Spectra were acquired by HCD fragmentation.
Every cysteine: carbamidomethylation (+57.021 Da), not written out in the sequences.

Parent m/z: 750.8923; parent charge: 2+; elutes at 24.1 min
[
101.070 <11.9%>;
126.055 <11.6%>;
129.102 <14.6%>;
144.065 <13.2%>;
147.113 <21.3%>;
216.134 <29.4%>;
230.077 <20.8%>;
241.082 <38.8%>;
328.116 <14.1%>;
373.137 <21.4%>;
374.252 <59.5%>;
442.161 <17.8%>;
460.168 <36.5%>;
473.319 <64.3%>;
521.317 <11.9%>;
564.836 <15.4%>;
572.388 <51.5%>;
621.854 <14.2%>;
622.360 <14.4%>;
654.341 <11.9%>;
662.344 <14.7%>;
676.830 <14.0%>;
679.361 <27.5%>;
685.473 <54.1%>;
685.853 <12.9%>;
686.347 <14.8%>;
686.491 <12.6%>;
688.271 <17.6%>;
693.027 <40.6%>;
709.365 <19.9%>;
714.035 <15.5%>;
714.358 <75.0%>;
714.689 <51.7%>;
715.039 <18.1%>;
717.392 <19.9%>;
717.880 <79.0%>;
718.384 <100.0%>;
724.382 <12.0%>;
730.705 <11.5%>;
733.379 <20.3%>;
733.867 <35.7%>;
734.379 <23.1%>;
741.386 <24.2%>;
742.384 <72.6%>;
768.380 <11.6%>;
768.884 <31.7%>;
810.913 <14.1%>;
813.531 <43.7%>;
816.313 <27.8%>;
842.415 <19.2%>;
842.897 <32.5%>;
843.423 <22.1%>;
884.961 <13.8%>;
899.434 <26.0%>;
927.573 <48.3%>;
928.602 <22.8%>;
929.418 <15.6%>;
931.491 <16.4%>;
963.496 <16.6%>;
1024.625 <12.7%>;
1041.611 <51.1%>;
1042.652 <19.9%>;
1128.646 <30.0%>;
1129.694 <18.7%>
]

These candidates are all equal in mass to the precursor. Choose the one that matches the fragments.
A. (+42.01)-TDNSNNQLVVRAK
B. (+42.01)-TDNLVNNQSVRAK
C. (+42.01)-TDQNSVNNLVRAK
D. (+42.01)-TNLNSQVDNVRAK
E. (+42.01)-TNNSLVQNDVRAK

(+42.01)-TDNSNNQLVVRAK, candidate A. The matched b and y ions number 17 for A, 9 for B, 6 for C, 5 for D and 5 for E.

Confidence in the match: 99%
Assigned peaks:
101.07,immonium Q
129.10,y1-H2O
144.07,b1
147.11,y1
230.08,internal DN
241.08,b2-H2O
373.14,b3
374.25,y3
442.16,b4-H2O
460.17,b4
473.32,y4
521.32,y9++
564.84,y10++
572.39,y5
621.85,y11++
622.36,y11++ isotope
679.36,y12++
685.47,y6
742.38,prec-NH3++
813.53,y7
816.31,b7
927.57,y8
1041.61,y9
1128.65,y10